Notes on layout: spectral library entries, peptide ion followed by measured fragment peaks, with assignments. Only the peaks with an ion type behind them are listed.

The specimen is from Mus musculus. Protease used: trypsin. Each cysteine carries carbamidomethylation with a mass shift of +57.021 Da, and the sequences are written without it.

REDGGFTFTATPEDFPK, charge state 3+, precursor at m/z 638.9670
120.08 100 immonium F
129.10 26 y1-H2O
147.11 18 y1
244.17 24 y2
342.13 15 internal-PED
366.68 14 y6²⁺
662.29 23 b6
732.36 44 y6
745.32 24 b7-H2O
763.34 31 b7
833.40 17 y7
904.44 14 y8
910.41 14 b8
Probability correct: 0.99

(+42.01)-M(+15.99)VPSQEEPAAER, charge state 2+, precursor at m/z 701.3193
101.07 11 immonium Q
175.12 48 y1
185.09 11 internal-PS
190.05 100 b1
289.12 11 b2
543.29 45 y5
557.26 54 y10²⁺
571.24 12 internal-PSQEE
606.80 12 y11²⁺
672.33 18 y6
801.37 22 y7
929.43 13 y8
1016.46 31 y9
1113.52 84 y10
Probability correct: 0.99

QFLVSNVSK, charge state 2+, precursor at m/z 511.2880
101.07 15 a1
120.08 84 immonium F
129.10 61 y1-H2O
130.09 26 y1-NH3
147.11 40 y1
202.08 22 internal-SN
216.13 13 y2-H2O
234.14 65 y2
248.14 34 a2
258.12 31 b2-H2O
276.13 14 b2
301.15 27 internal-VSN
333.21 13 y3
371.21 14 b3-H2O
470.28 12 b4-H2O
502.28 43 precursor-H2O²⁺
502.78 48 precursor-H2O²⁺ iso1
534.29 100 y5
633.36 62 y6
671.35 31 b6-H2O
746.44 48 y7
Probability correct: 0.99

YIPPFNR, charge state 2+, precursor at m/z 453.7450
120.08 7 immonium F
136.08 89 immonium Y
158.09 9 y1-NH3
175.12 23 y1
249.16 68 a2
267.14 29 y4²⁺
277.15 13 b2
315.67 100 y5²⁺
436.23 11 y3
533.28 79 y4
613.31 11 y5-NH3
630.34 95 y5
Probability correct: 0.90